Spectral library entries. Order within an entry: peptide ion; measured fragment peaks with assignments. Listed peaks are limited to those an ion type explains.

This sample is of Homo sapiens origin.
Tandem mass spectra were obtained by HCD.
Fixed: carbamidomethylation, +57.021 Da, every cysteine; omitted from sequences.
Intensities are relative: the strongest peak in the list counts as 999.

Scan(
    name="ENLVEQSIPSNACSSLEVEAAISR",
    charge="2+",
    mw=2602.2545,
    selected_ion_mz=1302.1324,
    peaks=[
    (101.071, 28, "imm(Q)"),
    (175.119, 93, "y1"),
    (200.138, 23, "internal NL-CO"),
    (201.123, 29, "internal SI"),
    (213.160, 24, "internal LV"),
    (226.082, 29, "b2-H2O"),
    (228.134, 49, "internal NL"),
    (229.117, 101, "internal VE"),
    (240.097, 59, "internal EQ-H2O"),
    (244.092, 215, "b2"),
    (258.107, 63, "internal EQ"),
    (262.150, 124, "y2"),
    (327.130, 101, "internal EQS-H2O"),
    (327.202, 54, "internal NLV"),
    (329.182, 29, "a3"),
    (339.166, 173, "b3-H2O"),
    (345.141, 20, "internal EQS"),
    (357.176, 397, "b3"),
    (375.234, 88, "y3"),
    (428.250, 24, "a4"),
    (438.233, 164, "b4-H2O"),
    (444.209, 21, "internal VEQS"),
    (446.272, 91, "y4"),
    (456.243, 168, "b4"),
    (458.225, 17, "internal EQSI"),
    (517.307, 107, "y5"),
    (557.292, 25, "a5"),
    (567.275, 61, "b5-H2O"),
    (568.270, 19, "b5-NH3"),
    (585.286, 106, "b5"),
    (646.352, 135, "y6"),
    (713.337, 58, "b6"),
    (745.419, 98, "y7"),
    (782.368, 163, "b7-H2O"),
    (783.356, 92, "b7-NH3"),
    (800.371, 70, "b7"),
    (845.905, 48, "y16(2+)"),
    (846.404, 56, "y16(2+)+i"),
    (874.457, 71, "y8"),
    (895.444, 71, "b8-H2O"),
    (896.432, 25, "b8-NH3"),
    (913.448, 21, "b8"),
    (1074.574, 28, "y10"),
    (1161.598, 52, "y11"),
    (1321.625, 65, "y12"),
    (1392.660, 50, "y13"),
    (1506.709, 46, "y14"),
    (1593.744, 44, "y15"),
    (1673.753, 58, "y16-NH3"),
    (1690.805, 999, "y16"),
    (1890.897, 46, "y18"),
    (2148.022, 22, "y20")
]
)
Estimated probability: 0.99

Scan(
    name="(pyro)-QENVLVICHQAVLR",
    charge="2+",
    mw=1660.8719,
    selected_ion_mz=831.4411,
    peaks=[
    (101.071, 26, "imm(Q)"),
    (110.071, 55, "imm(H)"),
    (133.043, 18, "imm(C(cam))"),
    (175.118, 184, "y1"),
    (185.165, 109, "internal VL-CO"),
    (186.123, 86, "internal NV-CO"),
    (213.086, 37, "a2"),
    (213.159, 90, "internal VL"),
    (214.118, 20, "internal NV"),
    (241.081, 133, "b2"),
    (266.123, 19, "internal HQ"),
    (274.122, 17, "internal IC"),
    (288.202, 67, "y2"),
    (298.096, 26, "internal CH"),
    (327.131, 32, "a3"),
    (327.202, 19, "internal NVL"),
    (337.112, 23, "b3-H2O"),
    (355.124, 702, "b3"),
    (387.270, 51, "y3"),
    (426.197, 792, "a4"),
    (433.720, 16, "y7-NH3(2+)"),
    (442.230, 77, "y7(2+)"),
    (454.192, 999, "b4"),
    (458.308, 91, "y4"),
    (497.192, 19, "internal CHQA"),
    (498.772, 79, "y8(2+)"),
    (539.280, 26, "a5"),
    (548.307, 67, "y9(2+)"),
    (550.251, 20, "b5-NH3"),
    (567.276, 384, "b5"),
    (586.365, 120, "y5"),
    (604.847, 81, "y10(2+)"),
    (638.312, 20, "b11(2+)"),
    (666.343, 112, "b6"),
    (723.425, 205, "y6"),
    (822.429, 29, "precursor-H2O(2+)"),
    (866.432, 34, "y7-NH3"),
    (883.454, 561, "y7"),
    (979.502, 27, "y8-NH3"),
    (996.537, 761, "y8"),
    (1078.570, 18, "y9-NH3"),
    (1095.606, 527, "y9"),
    (1208.690, 282, "y10"),
    (1275.603, 19, "b11")
]
)
Estimated probability: 0.99

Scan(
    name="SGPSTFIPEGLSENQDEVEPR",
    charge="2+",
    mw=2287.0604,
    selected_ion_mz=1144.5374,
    peaks=[
    (175.119, 48, "y1"),
    (224.103, 34, "b3-H2O"),
    (242.113, 33, "b3"),
    (272.171, 140, "y2"),
    (311.135, 26, "b4-H2O"),
    (329.145, 20, "b4"),
    (401.212, 34, "y3"),
    (412.183, 57, "b5-H2O"),
    (430.197, 28, "b5"),
    (433.207, 18, "internal PSTF"),
    (500.283, 24, "y4"),
    (546.290, 11, "internal PSTFI"),
    (549.267, 17, "a6"),
    (559.251, 116, "b6-H2O"),
    (577.260, 82, "b6"),
    (629.323, 68, "y5"),
    (662.348, 56, "a7"),
    (672.334, 125, "b7-H2O"),
    (690.343, 125, "b7"),
    (744.343, 14, "y6"),
    (799.866, 59, "y14(2+)"),
    (856.414, 22, "y15(2+)"),
    (986.452, 42, "y8"),
    (1202.522, 72, "y10"),
    (1372.630, 86, "y12"),
    (1501.678, 20, "y13"),
    (1580.708, 29, "y14-H2O"),
    (1581.696, 47, "y14-NH3"),
    (1598.730, 999, "y14"),
    (1711.813, 93, "y15"),
    (1858.870, 48, "y16")
]
)
Estimated probability: 0.99